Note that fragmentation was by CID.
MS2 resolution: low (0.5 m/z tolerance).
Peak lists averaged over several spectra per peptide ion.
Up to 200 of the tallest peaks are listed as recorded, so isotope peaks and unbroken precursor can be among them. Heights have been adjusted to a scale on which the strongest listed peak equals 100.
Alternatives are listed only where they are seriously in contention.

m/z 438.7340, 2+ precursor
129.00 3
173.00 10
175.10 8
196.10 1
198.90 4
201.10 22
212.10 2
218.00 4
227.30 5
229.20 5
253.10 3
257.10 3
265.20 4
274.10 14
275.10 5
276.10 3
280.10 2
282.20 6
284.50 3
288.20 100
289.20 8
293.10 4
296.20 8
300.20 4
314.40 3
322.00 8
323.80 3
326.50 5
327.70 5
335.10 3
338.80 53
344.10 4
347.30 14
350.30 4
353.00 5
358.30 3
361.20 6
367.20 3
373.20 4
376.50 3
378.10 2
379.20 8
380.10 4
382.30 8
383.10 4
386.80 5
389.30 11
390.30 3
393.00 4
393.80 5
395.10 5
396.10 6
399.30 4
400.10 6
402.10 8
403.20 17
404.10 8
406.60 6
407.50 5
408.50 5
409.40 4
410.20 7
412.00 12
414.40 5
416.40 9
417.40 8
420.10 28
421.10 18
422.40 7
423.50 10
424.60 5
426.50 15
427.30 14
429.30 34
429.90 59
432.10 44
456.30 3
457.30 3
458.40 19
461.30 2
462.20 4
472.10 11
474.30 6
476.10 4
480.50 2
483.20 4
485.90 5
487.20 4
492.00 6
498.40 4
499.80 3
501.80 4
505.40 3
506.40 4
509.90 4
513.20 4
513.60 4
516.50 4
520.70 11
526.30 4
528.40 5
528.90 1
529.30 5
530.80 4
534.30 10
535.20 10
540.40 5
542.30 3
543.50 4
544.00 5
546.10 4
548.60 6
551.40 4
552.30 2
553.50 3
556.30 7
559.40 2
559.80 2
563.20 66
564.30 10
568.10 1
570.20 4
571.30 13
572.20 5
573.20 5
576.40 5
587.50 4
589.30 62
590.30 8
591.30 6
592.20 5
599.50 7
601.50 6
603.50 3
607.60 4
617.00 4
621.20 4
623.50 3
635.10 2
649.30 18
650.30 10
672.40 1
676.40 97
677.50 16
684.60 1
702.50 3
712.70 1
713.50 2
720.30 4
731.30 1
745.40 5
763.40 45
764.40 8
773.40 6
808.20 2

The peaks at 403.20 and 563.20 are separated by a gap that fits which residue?
Spacing 160.00 -> cysteine (C) with carbamidomethylation, residue mass 160.03.

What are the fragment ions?
y1 = 175.10; y2 = 288.20; y3 = 403.20; y4 = 563.20; y5 = 676.40; y5²⁺ = 338.80; y6 = 763.40; b2 = 201.10; b4 = 474.30; b5 = 589.30; y6-H2O = 745.40; b3-H2O = 296.20; b5-H2O = 571.30; precursor-H2O²⁺ = 429.90; y4 M+1 = 564.30; b5-H2O M+1 = 572.20; b5 M+1 = 590.30; y5 M+1 = 677.50; y6 M+1 = 764.40

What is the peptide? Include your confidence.
ISIC[Carbamidomethyl]DIR
Probability: 99%

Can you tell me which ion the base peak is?
The peak at m/z 288.20 belongs to y2, i.e. the last 2 residues (IR), charge 1+.

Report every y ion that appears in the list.
y1, y2, y3, y4, y5 and y6.